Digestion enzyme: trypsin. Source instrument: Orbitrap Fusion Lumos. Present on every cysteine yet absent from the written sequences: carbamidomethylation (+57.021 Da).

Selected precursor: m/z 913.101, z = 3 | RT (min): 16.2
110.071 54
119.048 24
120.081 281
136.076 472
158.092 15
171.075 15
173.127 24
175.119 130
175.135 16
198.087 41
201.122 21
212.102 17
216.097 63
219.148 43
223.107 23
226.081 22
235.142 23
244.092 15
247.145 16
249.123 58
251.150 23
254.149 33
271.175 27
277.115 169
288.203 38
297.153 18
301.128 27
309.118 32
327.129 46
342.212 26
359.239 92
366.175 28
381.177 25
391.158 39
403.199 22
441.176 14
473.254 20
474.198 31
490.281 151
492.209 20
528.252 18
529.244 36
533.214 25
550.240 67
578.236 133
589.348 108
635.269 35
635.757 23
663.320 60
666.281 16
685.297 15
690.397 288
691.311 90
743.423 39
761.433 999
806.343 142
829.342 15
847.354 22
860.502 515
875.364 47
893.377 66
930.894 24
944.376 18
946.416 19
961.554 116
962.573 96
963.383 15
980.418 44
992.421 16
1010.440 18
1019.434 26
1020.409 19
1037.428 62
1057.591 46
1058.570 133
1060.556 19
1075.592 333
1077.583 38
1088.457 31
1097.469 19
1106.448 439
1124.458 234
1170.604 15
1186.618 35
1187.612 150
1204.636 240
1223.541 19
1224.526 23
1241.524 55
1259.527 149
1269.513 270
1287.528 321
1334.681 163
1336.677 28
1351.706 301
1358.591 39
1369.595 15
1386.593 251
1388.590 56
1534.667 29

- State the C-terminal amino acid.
  Arginine (R)

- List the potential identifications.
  {"YNYHLDSSGSYVFENTVATVMALR": "very high"}

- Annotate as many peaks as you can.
  761.433: y7, 860.502: y8, 136.076: Imm-Y, 1106.448: b10-H2O, 1075.592: y10, 1287.528: b11, 1351.706: y12, 690.397: y6, 120.081: Imm-F, 1269.513: b11-H2O, 1386.593: b12, 1204.636: y11, 1124.458: b10, 1334.681: y12-NH3, 490.281: y4, 1187.612: y11-NH3, 1259.527: a11, 806.343: b6, 578.236: b4, 1058.570: y10-NH3, 175.119: y1, 961.554: y9, 589.348: y5, 359.239: y3, 550.240: a4, 893.377: b7, 216.097: NT internal, 1037.428: b9, 110.071: Imm-H, 875.364: b7-H2O, 1057.591: y10-H2O, 980.418: b8, 219.148: VF-CO internal, 198.087: NT-H2O internal, 743.423: y7-H2O, 391.158: FEN internal, 288.203: y2, 529.244: YHLD internal, 1186.618: y11-H2O, 366.175: HLD internal, 301.128: YH internal, 271.175: y2-NH3, 342.212: y3-NH3, 930.894: b16-NH3++, 173.127: TV-CO internal, 251.150: HL internal, 635.757: b11-NH3++, 226.081: EN-H2O internal, 403.199: ATVM internal, 201.122: TV internal, 473.254: y4-NH3, 492.209: FENT internal, 1020.409: b9-NH3, 528.252: NYHL internal, 247.145: VF internal, 244.092: EN internal, 963.383: b8-NH3, 158.092: y1-NH3, 441.176: b3